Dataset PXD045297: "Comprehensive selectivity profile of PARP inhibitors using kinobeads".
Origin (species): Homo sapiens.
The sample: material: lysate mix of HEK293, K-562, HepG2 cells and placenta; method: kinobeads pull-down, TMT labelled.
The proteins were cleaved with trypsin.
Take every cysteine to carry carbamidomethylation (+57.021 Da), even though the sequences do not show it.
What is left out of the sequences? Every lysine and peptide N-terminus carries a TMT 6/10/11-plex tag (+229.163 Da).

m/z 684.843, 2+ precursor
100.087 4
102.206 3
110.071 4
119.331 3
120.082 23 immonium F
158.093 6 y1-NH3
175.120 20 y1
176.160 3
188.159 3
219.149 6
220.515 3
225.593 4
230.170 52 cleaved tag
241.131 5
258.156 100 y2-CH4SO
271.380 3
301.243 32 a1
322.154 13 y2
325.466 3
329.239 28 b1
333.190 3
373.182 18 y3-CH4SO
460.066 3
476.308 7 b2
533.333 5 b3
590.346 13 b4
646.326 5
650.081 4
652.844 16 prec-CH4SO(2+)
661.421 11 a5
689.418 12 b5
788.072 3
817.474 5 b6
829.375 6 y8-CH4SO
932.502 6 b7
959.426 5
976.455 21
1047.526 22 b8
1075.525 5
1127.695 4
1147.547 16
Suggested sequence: VFGGVQDDM(ox)R
Probability correct: 99%
Runners-up: none
Elemental formula: C55[13C]4H94N15[15N]O19S
Calculated monoisotopic mass: 1367.6706 Da
Intensity explained: 78%
Bond coverage: 9 of 9
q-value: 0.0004
Protein match: Aldehyde dehydrogenase X, mitochondrial (ALDH1B1, P30837)
Measured neutral mass: 1367.671 Da
Termini: one end was not made by the enzyme
Order not shown by the fragments: none